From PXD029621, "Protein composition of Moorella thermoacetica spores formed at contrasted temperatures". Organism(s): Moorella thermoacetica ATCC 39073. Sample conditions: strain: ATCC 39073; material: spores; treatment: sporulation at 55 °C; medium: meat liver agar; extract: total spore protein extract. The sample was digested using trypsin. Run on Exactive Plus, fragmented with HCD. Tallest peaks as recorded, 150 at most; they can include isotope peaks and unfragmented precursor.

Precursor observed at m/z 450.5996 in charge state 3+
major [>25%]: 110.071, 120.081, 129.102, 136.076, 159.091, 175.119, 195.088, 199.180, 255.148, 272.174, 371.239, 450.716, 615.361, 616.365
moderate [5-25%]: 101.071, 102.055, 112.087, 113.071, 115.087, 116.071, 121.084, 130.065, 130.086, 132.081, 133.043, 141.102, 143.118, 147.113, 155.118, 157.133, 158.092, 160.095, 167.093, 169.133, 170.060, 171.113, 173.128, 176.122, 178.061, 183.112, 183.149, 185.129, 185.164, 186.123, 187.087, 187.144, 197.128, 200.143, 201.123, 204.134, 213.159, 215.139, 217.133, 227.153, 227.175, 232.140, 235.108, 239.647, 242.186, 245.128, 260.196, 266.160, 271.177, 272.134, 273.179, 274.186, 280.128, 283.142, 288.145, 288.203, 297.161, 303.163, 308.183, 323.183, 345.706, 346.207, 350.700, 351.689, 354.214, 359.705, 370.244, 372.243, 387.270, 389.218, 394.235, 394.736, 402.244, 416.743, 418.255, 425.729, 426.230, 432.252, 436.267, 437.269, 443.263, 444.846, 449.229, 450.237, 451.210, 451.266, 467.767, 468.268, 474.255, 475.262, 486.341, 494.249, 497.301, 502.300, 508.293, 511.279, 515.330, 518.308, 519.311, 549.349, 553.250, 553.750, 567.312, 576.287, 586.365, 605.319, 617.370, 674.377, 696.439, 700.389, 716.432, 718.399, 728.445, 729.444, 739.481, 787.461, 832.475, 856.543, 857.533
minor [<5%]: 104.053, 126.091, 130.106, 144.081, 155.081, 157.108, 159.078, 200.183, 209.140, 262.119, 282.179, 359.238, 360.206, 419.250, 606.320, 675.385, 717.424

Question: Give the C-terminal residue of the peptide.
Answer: Arginine (R).

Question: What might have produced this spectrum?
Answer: WLGHKLPFPVR - high

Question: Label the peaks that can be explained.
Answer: 110.071 [imm. H], 112.087 [imm. R-NH3], 120.081 [imm. F], 121.084 [imm. F 13C], 157.108 [y1-H2O+], 158.092 [y1-NH3+], 159.091 [imm. W], 160.095 [imm. W 13C], 175.119 [y1+], 176.122 [y1+ 13C], 186.123 [y3++], 272.174 [a2+], 273.179 [a2+ 13C], 274.186 [y2+], 303.163 [b5-NH3++], 308.183 [y5++], 323.183 [int(GHK)], 354.214 [y3-NH3+], 359.705 [b6-NH3++], 360.206 [b6-NH3++ 13C], 371.239 [y3+], 372.243 [y3+ 13C], 416.743 [b7++], 436.267 [int(LGHK)], 437.269 [int(LGHK) 13C], 494.249 [b4+], 497.301 [y8++], 518.308 [y4+], 519.311 [y4+ 13C], 605.319 [b5-NH3+], 606.320 [b5-NH3+ 13C], 615.361 [y5+], 616.365 [y5+ 13C], 617.370 [y5+ 13C2], 717.424 [b6-H2O+], 718.399 [b6-NH3+], 728.445 [y6+], 729.444 [y6+ 13C], 832.475 [b7+], 856.543 [y7+]

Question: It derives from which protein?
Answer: 4Fe-4S ferredoxin-type domain-containing protein (Moth_1452, Q2RIH7), residues 258 to 268 (shared; other genes: 2).

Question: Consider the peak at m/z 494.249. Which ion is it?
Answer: m/z 494.249: b4+, the first 4 residues (WLGH), charge 1+.

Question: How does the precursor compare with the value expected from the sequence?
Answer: The mass error is +0.1 ppm, as the calculated m/z is 450.5995.